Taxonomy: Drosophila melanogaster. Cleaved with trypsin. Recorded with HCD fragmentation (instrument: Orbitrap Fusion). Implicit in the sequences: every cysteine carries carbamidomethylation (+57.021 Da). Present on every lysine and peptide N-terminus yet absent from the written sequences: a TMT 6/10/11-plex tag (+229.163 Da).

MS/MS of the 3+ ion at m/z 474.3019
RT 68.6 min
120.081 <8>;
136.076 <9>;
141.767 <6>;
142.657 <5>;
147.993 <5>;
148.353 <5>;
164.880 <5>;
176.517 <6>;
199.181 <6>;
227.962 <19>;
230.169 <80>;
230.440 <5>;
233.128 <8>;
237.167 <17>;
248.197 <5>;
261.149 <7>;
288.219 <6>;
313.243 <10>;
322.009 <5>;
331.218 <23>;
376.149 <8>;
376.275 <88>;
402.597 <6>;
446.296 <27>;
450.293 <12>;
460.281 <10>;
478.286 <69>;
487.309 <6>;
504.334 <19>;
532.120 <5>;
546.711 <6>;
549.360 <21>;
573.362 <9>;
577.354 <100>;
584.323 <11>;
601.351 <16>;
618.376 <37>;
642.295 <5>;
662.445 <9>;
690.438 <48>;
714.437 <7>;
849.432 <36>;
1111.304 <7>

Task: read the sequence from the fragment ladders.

The precursor, m/z 474.3019 with charge state 3+, has neutral mass 1419.884 Da.

y series from the C-terminal end, starting value H2O + H+ (19.018):
y1 376.275: +357.257 = K(+229.16)
y2 504.334: +128.059 = Q
y3 618.376: +114.042 = N
Last y ion to MH+: 802.52 = a gap, left open

b series from the N-terminal end, starting value H+ (1.007):
b1 331.218: +330.211 = T with the terminal +229.16
b2 478.286: +147.068 = F
b3 577.354: +99.068 = V
b4 690.438: +113.084 = L/I

b 690.438 plus y 618.376 differs from the neutral mass plus two protons by 113.08 = L/I

The peptide comes out as TFVLINQK, calculated mass 1419.886 Da. The ladders do not distinguish L from I.

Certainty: almost certain, 99%
Assignments: 120.081 = F immonium; 230.169 = tag ion; 331.218 = b1; 376.275 = y1; 450.293 = a2; 478.286 = b2; 487.309 = y2-NH3; 504.334 = y2; 549.360 = a3; 577.354 = b3; 601.351 = y3-NH3; 618.376 = y3; 662.445 = a4; 690.438 = b4; 714.437 = y4-NH3